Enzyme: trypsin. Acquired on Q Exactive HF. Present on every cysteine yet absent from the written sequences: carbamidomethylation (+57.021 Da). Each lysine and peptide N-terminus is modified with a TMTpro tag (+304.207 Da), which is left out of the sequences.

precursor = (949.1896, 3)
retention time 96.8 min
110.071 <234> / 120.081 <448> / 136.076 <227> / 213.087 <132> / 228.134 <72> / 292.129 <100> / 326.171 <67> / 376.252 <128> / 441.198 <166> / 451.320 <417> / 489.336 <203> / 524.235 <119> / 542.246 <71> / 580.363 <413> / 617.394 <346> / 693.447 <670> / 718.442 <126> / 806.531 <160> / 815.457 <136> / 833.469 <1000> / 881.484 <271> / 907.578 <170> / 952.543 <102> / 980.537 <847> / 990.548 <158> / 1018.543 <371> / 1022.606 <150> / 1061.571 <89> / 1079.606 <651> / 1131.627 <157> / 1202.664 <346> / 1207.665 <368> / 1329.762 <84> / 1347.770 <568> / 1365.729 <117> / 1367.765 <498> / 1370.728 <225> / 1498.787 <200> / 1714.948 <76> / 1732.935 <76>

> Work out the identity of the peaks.
451.320 y1
580.363 y2
693.447 y3
806.531 y4
907.578 y5
1022.606 y6
1347.770 y9
376.252 b1
489.336 b2
617.394 b3
718.442 b4
833.469 b5
980.537 b6
1079.606 b7
1207.665 b8
1370.728 b9
1498.787 b10
1329.762 y9-H2O
815.457 b5-H2O
952.543 a6
213.087 internal PD
228.134 internal VQ
292.129 internal QY
326.171 internal PDL
441.198 internal PDLN[Deamidated]
542.246 internal PDLN[Deamidated]T
120.081 immonium F
136.076 immonium Y

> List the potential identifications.
AIQTDFVQYQPDLN[Deamidated]TILEK
How sure: confident, 99%

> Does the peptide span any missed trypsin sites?
No, none.

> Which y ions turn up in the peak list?
y1, y2, y3, y4, y5, y6 and y9.